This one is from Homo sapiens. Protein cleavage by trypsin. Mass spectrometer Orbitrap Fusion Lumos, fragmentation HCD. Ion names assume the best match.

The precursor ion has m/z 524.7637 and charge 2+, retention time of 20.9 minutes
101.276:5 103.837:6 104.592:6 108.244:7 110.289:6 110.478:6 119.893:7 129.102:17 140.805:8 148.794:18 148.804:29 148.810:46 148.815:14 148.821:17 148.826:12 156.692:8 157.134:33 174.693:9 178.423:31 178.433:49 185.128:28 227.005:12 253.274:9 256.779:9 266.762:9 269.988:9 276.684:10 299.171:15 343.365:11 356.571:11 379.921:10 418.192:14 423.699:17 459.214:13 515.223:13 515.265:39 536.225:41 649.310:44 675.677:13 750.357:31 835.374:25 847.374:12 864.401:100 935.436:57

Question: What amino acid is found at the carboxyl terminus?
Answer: Arginine, symbol R.

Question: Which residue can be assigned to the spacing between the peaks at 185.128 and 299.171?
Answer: Delta = 114.043; match: asparagine (N) (residue mass 114.043).

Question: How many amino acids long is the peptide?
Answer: 9 amino acid residues.

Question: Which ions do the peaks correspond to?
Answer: 157.13 [a2] | 185.13 [b2] | 299.17 [b3] | 423.70 [y7-H2O(2+)] | 459.21 [y8-H2O(2+)] | 536.23 [y4] | 649.31 [y5] | 750.36 [y6] | 847.37 [y7-NH3] | 864.40 [y7] | 935.44 [y8]

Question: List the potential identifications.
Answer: IANTLC[+57.0215]NSR - 99%

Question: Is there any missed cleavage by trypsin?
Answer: It has none.

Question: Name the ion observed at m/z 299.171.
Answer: The ion observed at m/z 299.171 is b3. It represents the first 3 residues (IAN), charge 1+.